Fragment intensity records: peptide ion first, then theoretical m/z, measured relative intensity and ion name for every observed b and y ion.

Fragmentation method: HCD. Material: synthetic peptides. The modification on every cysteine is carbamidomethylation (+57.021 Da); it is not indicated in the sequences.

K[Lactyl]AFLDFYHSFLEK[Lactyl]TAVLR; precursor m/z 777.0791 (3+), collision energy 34
175.119 282 y1, 272.160 486 b2, 288.203 219 y2, 387.271 67 y3, 419.229 656 b3, 458.309 133 y4
547.769 56 b8++, 559.356 227 y5, 591.285 52 b9++, 647.340 28 b5, 686.883 274 y11++, 759.472 270 y6
768.414 60 y12++, 841.949 84 y13++, 888.515 381 y7, 899.462 133 y14++, 956.004 144 y15++, 971.983 26 b15++
1001.599 382 y8, 1021.517 70 b16++, 1029.538 283 y16++, 1065.057 177 y17++, 1148.667 494 y9, 1235.699 999 y10
1372.758 454 y11, 1535.822 120 y12

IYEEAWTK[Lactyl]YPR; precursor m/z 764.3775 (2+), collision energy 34
175.119 999 y1, 272.172 403 y2, 277.155 342 b2, 435.235 158 y3, 635.351 204 y4, 736.399 441 y5
922.478 863 y6, 993.515 338 y7, 1122.558 568 y8, 1251.600 549 y9

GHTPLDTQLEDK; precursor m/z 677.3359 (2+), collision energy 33
147.113 506 y1, 195.088 999 b2, 262.140 147 y2, 296.135 582 b3, 391.182 50 y3, 504.266 240 y4
632.325 37 y5, 733.373 138 y6, 848.400 103 y7, 1058.536 740 y9, 1159.584 224 y10

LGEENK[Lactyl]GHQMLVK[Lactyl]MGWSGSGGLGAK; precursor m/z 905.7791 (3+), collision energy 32
147.113 299 y1, 171.113 24 b2, 218.150 54 y2, 275.171 138 y3, 300.155 40 b3, 367.196 16 y9++
388.255 92 y4, 429.198 22 b4, 469.222 37 b8++, 502.298 45 y6, 533.252 105 b9++, 543.241 38 b5
598.772 100 b10++, 646.352 522 y8, 654.324 80 y13++, 655.314 107 b11++, 704.848 78 b12++, 733.384 724 y9
743.357 59 b6, 760.401 41 y15++, 800.378 6 b7, 804.906 50 b13++, 870.426 46 b14++, 889.950 41 y17++
898.937 10 b15++, 919.463 240 y10, 937.437 55 b8, 958.479 77 y18++, 976.485 999 y11, 1035.493 52 b17++
1065.496 39 b9, 1107.520 442 b19++, 1107.525 442 y12, 1196.536 146 b10, 1208.591 29 y22++, 1249.594 17 b23++
1301.623 75 y24++, 1307.641 183 y13, 1309.620 195 b11, 1406.710 64 y14, 1408.689 136 b12, 1519.794 31 y15
1608.805 12 b13, 1796.867 48 b15

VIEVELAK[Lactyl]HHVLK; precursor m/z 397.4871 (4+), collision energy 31
147.113 872 y1, 213.160 856 b2, 248.666 10 y4++, 260.197 360 y2, 302.184 29 y7+++, 317.195 159 y5++
339.878 77 y8+++, 342.202 478 b3, 359.265 153 y3, 382.893 40 y9+++, 410.228 27 b10+++, 415.915 17 y10+++
417.253 336 y6++, 443.250 44 b11+++, 452.772 999 y7++, 496.324 210 y4, 496.624 59 y12+++, 509.314 502 y8++
570.313 54 b5, 573.835 508 y9++, 614.838 36 b10++, 623.369 531 y10++, 633.383 430 y5, 664.372 47 b11++
683.397 10 b6, 687.891 206 y11++, 833.499 149 y6, 904.536 100 y7, 1017.620 16 y8, 1146.663 20 y9

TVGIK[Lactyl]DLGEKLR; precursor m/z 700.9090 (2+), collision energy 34
175.119 999 y1, 201.123 155 b2, 258.145 39 b3, 288.203 64 y2, 371.229 76 b4, 400.232 130 b7++
686.372 70 b6